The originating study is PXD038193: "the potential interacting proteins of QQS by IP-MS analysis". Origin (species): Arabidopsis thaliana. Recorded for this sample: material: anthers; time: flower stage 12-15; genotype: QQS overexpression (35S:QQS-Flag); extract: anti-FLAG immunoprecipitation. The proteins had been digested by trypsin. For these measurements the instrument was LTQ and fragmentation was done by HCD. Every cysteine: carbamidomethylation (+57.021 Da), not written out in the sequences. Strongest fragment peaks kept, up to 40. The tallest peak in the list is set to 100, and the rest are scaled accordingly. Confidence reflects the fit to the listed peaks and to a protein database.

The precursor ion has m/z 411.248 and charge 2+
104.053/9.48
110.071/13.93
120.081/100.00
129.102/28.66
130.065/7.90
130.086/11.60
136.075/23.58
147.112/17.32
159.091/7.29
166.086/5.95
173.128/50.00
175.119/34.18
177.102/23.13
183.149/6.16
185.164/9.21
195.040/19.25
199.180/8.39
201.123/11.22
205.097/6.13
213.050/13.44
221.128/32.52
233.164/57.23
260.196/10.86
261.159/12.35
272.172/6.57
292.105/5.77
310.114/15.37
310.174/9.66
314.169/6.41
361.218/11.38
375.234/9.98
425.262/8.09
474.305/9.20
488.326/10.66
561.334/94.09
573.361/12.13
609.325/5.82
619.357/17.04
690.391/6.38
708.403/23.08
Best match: LFSISVR (probable)
Monoisotopic mass: 820.4807 Da; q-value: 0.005; Precursor neutral mass: 820.481 Da
Assignments:
104.053/9.48 (unassigned)
110.071/13.93 (unassigned)
120.081/100.00 (immonium F)
129.102/28.66 (unassigned)
130.065/7.90 (unassigned)
130.086/11.60 (unassigned)
136.075/23.58 (unassigned)
147.112/17.32 (unassigned)
159.091/7.29 (unassigned)
166.086/5.95 (unassigned)
173.128/50.00 (internal-SI-CO)
175.119/34.18 (y1)
177.102/23.13 (unassigned)
183.149/6.16 (unassigned)
185.164/9.21 (unassigned)
195.040/19.25 (unassigned)
199.180/8.39 (unassigned)
201.123/11.22 (internal-SI)
205.097/6.13 (unassigned)
213.050/13.44 (unassigned)
221.128/32.52 (unassigned)
233.164/57.23 (a2)
260.196/10.86 (unassigned)
261.159/12.35 (b2)
272.172/6.57 (unassigned)
292.105/5.77 (unassigned)
310.114/15.37 (unassigned)
310.174/9.66 (unassigned)
314.169/6.41 (unassigned)
361.218/11.38 (y3)
375.234/9.98 (unassigned)
425.262/8.09 (unassigned)
474.305/9.20 (y4)
488.326/10.66 (unassigned)
561.334/94.09 (y5)
573.361/12.13 (unassigned)
609.325/5.82 (unassigned)
619.357/17.04 (unassigned)
690.391/6.38 (y6-H2O)
708.403/23.08 (y6)